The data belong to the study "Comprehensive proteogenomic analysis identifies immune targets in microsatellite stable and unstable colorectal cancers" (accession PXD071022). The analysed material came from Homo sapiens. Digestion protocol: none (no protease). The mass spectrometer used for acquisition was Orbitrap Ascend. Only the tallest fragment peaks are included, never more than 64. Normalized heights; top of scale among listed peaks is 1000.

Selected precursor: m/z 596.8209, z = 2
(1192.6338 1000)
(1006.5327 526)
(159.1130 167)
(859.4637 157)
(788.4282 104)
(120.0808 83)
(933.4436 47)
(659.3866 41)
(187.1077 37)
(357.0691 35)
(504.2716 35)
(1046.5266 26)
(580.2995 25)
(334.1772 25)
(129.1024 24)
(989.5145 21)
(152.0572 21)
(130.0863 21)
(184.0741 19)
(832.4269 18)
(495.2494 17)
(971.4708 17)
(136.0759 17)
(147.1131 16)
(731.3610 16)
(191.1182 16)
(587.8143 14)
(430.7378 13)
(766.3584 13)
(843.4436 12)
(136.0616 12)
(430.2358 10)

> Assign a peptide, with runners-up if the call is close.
{"SVFAEERNLK": "99%"}

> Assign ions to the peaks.
1192.6338 precursor, 1006.5327 y8, 159.1130 a2, 859.4637 y7, 788.4282 y6, 120.0808 imm(F), 933.4436 b8, 659.3866 y5, 187.1077 b2, 1046.5266 b9, 334.1772 b3, 129.1024 y1-H2O, 989.5145 y8-NH3, 130.0863 y1-NH3, 147.1131 y1, 587.8143 precursor-H2O++, 430.2358 y7++

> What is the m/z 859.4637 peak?
The identity of the m/z 859.4637 peak is y7: the last 7 residues (AEERNLK), charge 1+.